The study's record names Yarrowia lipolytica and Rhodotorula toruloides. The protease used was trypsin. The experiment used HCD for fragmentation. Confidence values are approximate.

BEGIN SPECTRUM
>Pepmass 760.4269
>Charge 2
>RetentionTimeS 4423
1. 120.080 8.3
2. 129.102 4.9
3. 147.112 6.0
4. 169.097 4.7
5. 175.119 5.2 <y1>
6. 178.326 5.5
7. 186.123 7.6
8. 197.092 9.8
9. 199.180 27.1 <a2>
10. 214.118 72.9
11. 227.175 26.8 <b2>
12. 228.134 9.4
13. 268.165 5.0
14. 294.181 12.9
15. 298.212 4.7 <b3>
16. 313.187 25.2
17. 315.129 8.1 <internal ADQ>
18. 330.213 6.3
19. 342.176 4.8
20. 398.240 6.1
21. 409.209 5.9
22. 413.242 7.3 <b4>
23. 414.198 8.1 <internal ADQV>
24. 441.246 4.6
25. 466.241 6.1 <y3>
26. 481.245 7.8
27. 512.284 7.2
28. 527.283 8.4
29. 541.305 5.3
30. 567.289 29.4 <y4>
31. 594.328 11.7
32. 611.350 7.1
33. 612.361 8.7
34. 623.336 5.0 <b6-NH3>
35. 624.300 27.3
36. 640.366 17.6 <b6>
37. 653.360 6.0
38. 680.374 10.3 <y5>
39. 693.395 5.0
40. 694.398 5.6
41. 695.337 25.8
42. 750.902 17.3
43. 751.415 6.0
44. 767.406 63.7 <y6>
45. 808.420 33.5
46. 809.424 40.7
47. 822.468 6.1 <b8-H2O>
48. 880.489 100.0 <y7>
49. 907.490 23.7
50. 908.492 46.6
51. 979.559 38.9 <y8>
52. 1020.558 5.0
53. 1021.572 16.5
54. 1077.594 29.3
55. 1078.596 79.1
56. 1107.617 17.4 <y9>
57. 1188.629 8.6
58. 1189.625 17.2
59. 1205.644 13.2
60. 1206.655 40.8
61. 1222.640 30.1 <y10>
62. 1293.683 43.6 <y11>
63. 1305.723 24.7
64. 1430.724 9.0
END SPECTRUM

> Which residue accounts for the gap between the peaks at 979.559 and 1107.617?
The gap equals 128.058 and corresponds to glutamine (Q), which has a residue mass of 128.059.

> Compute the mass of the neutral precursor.
Using (m/z − 1.00728) × 2, the mass is 1518.839 Da.

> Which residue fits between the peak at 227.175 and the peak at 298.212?
The spacing comes out at 71.037. That corresponds to alanine (A), residue mass 71.037.

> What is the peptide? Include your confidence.
LLADQVISITQYR, 0.99

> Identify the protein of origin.
Nucleolar protein 58 (AAT19DRAFT_9225, A0A2T0AJG6, Rhodotorula toruloides), residues 265 to 277 (not unique: other genes encoding it, 3).